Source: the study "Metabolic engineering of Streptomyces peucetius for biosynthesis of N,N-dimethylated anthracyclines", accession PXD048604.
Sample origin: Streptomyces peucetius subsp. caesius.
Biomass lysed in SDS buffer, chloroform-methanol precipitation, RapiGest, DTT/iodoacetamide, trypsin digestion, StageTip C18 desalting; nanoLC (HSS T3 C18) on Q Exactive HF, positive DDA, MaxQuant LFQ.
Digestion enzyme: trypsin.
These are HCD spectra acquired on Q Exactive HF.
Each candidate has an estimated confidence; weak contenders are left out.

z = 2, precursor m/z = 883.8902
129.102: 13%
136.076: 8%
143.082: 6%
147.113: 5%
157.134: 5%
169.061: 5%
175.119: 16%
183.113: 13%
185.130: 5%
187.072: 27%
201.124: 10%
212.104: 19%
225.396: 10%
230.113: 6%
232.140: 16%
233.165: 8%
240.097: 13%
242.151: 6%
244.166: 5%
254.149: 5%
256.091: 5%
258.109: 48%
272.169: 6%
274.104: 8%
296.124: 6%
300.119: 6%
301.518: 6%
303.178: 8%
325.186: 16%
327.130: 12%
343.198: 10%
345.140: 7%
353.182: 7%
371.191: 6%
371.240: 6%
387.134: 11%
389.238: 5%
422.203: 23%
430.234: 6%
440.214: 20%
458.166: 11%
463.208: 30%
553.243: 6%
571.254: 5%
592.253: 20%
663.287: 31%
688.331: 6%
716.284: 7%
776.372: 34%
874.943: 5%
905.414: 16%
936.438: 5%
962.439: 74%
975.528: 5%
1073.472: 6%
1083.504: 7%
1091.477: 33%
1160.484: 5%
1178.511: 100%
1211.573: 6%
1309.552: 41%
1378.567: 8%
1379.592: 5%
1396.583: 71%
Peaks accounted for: 175.119 = y1, 232.140 = y2, 303.178 = y3, 463.208 = y4, 592.253 = y5, 663.287 = y6, 776.372 = y7, 905.414 = y8, 962.439 = y9, 1091.477 = y10, 1178.511 = y11, 1309.552 = y12, 1396.583 = y13, 187.072 = b2, 258.109 = b3, 371.191 = b4, 1073.472 = y10-H2O, 1378.567 = y13-H2O, 169.061 = b2-H2O, 240.097 = b3-H2O, 353.182 = b4-H2O, 440.214 = b5-H2O, 571.254 = b6-H2O, 230.113 = a3, 343.198 = a4, 157.134 = int. AL-CO, 183.113 = int. LS-H2O, 185.130 = int. AL, 201.124 = int. LS, 242.151 = int. GAL, 256.091 = int. SEG-H2O, 274.104 = int. SEG
Rank 1: EGALSMSEGELAEC(+57.02)AGR
Assignment confidence: 0.99
PTMs: carbamidomethylation on C14; Elemental formula: C69H115N21O29S2; Monoisotopic mass: 1765.7611 Da; Error: +2.7 ppm; Matched intensity: 74%; Bonds covered: 15 of 16; Neutral mass: 1765.766 Da